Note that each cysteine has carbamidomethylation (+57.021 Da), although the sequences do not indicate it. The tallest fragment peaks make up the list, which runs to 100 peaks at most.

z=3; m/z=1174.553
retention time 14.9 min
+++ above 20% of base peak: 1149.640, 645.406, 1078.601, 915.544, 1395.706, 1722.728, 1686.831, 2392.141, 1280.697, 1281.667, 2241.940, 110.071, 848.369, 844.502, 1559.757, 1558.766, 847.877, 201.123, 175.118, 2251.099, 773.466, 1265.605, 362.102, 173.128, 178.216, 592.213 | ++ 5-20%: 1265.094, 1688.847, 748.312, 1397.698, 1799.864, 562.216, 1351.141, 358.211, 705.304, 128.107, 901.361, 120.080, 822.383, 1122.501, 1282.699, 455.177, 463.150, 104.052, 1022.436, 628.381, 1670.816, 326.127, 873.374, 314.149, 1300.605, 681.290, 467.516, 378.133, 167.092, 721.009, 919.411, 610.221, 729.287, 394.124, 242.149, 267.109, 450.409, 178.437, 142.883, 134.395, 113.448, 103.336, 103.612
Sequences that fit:
- VTMDDFLTAHHEMGHIQYDMAYAAQPFLLR, probability 99%
Modified residues: none
Chemical formula: C158H233N41O45S3
Explained intensity: 55%
Bonds covered: 13 of 29
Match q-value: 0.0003
Peak annotations: 104.052 [M immonium], 110.071 [H immonium], 120.080 [F immonium], 173.128 [a2], 175.118 [y1], 201.123 [b2], 242.149 [internal-IQ], 267.109 [internal-HE], 314.149 [b3-H2O], 326.127 [internal-MGH], 358.211 [internal-PFL], 362.102 [internal-MDD], 463.150 [internal-TMDD], 562.216 [b5], 628.381 [y5-NH3], 645.406 [y5], 773.466 [y6], 844.502 [y7], 915.544 [y8], 1078.601 [y9], 1149.640 [y10], 1395.706 [y12], 1558.766 [y13], 1559.757 [y13 iso1], 1686.831 [y14], 1722.728 [b15]

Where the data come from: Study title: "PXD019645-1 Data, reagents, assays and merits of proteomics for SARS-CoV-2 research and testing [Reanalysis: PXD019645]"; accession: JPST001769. Enzyme: trypsin. The spectra were recorded on Orbitrap Fusion Lumos.